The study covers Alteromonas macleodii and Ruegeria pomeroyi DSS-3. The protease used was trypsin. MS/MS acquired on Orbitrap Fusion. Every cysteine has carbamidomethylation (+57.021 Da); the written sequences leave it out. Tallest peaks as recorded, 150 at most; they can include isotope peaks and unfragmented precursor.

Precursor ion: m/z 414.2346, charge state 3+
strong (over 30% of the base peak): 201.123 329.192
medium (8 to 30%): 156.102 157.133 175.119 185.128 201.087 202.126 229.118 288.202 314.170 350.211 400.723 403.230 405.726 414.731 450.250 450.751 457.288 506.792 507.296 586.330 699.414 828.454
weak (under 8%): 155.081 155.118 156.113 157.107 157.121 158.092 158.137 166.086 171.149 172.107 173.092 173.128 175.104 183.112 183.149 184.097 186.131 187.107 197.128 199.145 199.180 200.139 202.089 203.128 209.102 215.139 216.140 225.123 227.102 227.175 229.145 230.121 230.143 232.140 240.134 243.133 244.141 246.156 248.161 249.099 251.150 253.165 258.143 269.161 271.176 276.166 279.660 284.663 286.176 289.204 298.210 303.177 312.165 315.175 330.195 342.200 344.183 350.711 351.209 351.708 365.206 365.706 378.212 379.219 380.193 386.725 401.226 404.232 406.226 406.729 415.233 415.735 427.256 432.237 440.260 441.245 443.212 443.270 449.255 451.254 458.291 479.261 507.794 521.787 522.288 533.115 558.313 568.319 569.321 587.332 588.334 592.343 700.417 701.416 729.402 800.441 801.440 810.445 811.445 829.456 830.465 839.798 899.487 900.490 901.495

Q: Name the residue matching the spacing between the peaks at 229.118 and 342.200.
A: They sit 113.082 apart, and that matches leucine or isoleucine (L/I) (residue mass 113.084).

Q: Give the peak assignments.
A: 175.119 y1 +R, 232.140 y2 +G, 329.192 y3 +P, 457.288 y4 +K, 229.145 y4^2, 586.330 y5 +E, 699.414 y6 +L, 350.211 y6^2, 828.454 y7 +E, 899.487 y8 +A, 450.250 y8^2, 506.792 y9^2 +L, 229.118 b2 +DI, 342.200 b3 +L, 157.107 y1-H2O, 158.092 y1-NH3, 312.165 y3-NH3, 440.260 y4-NH3, 568.319 y5-H2O, 284.663 y5-H2O^2, 810.445 y7-H2O, 405.726 y7-H2O^2, 441.245 y8-H2O^2, 201.123 a2, 155.081 internal PG, 157.133 internal LA-CO, 173.092 internal AE-CO, 185.128 internal LA, 199.180 internal IL-CO, 201.087 internal AE, 227.175 internal IL, 240.134 internal EK-H2O, 258.143 internal EK, 298.210 internal ILA, 314.170 internal LAE, 427.256 internal ILAE, 443.212 internal AELE, 158.137 internal LA-CO+i, 186.131 internal LA+i, 202.089 internal AE+i, 202.126 a2+i, 203.128 a2+2i, 230.121 b2+i, 315.175 internal LAE+i, 330.195 y3+i, 350.711 y6^2+i, 406.226 y7-H2O^2+i, 406.729 y7-H2O^2+2i, 450.751 y8^2+i, 451.254 y8^2+2i, 458.291 y4+i, 507.296 y9^2+i, 507.794 y9^2+2i, 587.332 y5+i, 588.334 y5+2i, 700.417 y6+i, 701.416 y6+2i, 811.445 y7-H2O+i, 829.456 y7+i, 830.465 y7+2i, 900.490 y8+i, 901.495 y8+2i

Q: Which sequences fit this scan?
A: {"DILAELEKPGR": 0.99}
Probable co-eluting peptide: LEHVLHALEPLDLR (4+, m/z 414.49): 243.133 b2, 288.202 y2, 380.193 b3, 403.230 y3, 479.261 b4, 592.343 b5, 729.402 b6, 800.441 b7